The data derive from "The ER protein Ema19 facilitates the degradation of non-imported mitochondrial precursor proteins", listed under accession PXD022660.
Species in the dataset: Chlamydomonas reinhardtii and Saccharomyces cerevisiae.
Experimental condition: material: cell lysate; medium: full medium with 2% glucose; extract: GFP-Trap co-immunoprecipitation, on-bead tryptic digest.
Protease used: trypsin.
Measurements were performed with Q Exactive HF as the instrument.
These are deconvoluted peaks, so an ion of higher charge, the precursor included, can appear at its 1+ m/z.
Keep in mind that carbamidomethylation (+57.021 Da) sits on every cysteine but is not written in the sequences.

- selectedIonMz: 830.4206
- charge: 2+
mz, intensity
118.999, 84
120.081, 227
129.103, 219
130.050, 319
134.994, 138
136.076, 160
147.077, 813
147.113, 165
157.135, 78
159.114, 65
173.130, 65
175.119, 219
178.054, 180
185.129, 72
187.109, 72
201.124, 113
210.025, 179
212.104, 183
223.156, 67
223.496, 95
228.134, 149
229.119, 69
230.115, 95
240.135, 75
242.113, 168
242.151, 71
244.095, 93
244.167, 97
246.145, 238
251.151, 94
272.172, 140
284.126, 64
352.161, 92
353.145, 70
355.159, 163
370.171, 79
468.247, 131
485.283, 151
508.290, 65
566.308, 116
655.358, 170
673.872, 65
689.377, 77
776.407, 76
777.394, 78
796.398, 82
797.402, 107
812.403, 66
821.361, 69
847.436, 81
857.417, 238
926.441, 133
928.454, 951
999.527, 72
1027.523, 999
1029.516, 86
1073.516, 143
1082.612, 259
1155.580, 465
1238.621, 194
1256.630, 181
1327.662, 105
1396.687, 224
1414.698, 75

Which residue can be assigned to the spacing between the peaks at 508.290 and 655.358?
Peak-to-peak difference 147.068; matches phenylalanine (F), residue mass 147.068.

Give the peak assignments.
m/z 147.077: y1+
m/z 246.145: y2+
m/z 251.151: b2+
m/z 508.290: b5+
m/z 655.358: b6+
m/z 857.417: b8+
m/z 928.454: b9+
m/z 1027.523: b10+
m/z 1155.580: b11+
m/z 1256.630: b12+
m/z 1327.662: b13+
m/z 1414.698: b14+
m/z 130.050: y1-NH3+
m/z 228.134: y2-H2O+
m/z 229.119: y2-NH3+
m/z 1238.621: b12-H2O+
m/z 1396.687: b14-H2O+
m/z 223.156: a2+
m/z 999.527: a10+
m/z 159.114: int(SV-CO)
m/z 173.130: int(SL-CO)
m/z 187.109: int(SV)
m/z 201.124: int(SL)
m/z 212.104: int(QT-H2O)
m/z 230.115: int(QT)
m/z 120.081: imm(F)

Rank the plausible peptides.
HLGSLFSDAVQTASVQ 0.99